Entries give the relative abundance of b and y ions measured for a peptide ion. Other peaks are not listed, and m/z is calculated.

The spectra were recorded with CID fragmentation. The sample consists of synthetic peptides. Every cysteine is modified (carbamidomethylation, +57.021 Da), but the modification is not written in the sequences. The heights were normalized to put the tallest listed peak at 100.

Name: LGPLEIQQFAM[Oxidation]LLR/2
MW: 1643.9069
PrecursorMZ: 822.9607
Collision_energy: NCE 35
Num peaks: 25
268.166 3 b3
288.203 12 y2
381.250 5 b4
401.287 12 y3
510.292 13 b5
548.323 20 y4
568.318 4 y9^2
619.360 32 y5
623.376 25 b6
689.382 5 y11^2
737.908 100 y12^2
751.435 25 b7
766.419 57 y13^2
766.428 57 y6
879.493 12 b8
894.487 43 y7
1022.545 54 y8
1026.562 17 b9
1097.599 15 b10
1135.629 49 y9
1244.634 12 b11
1264.672 18 y10
1357.718 7 b12
1377.756 1 y11
1470.802 18 b13

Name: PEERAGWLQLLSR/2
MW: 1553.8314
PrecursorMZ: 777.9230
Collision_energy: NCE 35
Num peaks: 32
227.103 1 b2
262.151 5 y2
320.656 4 b6^2
356.145 8 b3
365.235 2 y6^2
375.235 7 y3
413.696 5 b7^2
458.274 5 y7^2
470.238 10 b8^2
486.785 3 y8^2
488.319 6 y4
512.246 9 b4
522.303 3 y9^2
534.267 17 b9^2
583.283 5 b5
600.354 30 y10^2
616.378 9 y5
640.305 12 b6
647.351 24 b11^2
664.875 100 y11^2
729.397 45 y12^2
729.462 45 y6
826.384 5 b7
915.541 7 y7
939.468 10 b8
972.562 13 y8
1043.600 23 y9
1067.527 6 b9
1180.611 6 b10
1293.695 5 b11
1328.743 2 y11
1380.727 6 b12

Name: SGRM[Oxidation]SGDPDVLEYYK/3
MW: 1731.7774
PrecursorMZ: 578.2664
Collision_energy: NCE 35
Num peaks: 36
224.602 1 b4^2
237.123 2 y3^2
268.118 2 b5^2
301.162 3 b3
301.645 3 y4^2
310.176 5 y2
354.142 31 b7^2
358.187 5 y5^2
402.669 6 b8^2
407.721 5 y6^2
448.197 4 b4
460.182 22 b9^2
465.234 5 y7^2
473.239 13 y3
509.717 54 b10^2
513.761 100 y8^2
566.259 22 b11^2
571.274 13 y9^2
592.251 6 b6
599.785 1 y10^2
602.282 25 y4
630.780 12 b12^2
643.301 6 y11^2
707.278 68 b7
712.312 10 b13^2
715.366 46 y5
793.843 12 b14^2
794.869 10 y13^2
814.435 12 y6
823.380 4 y14^2
919.357 4 b9
929.461 10 y7
1018.426 3 b10
1026.514 17 y8
1141.541 1 y9
1260.552 1 b12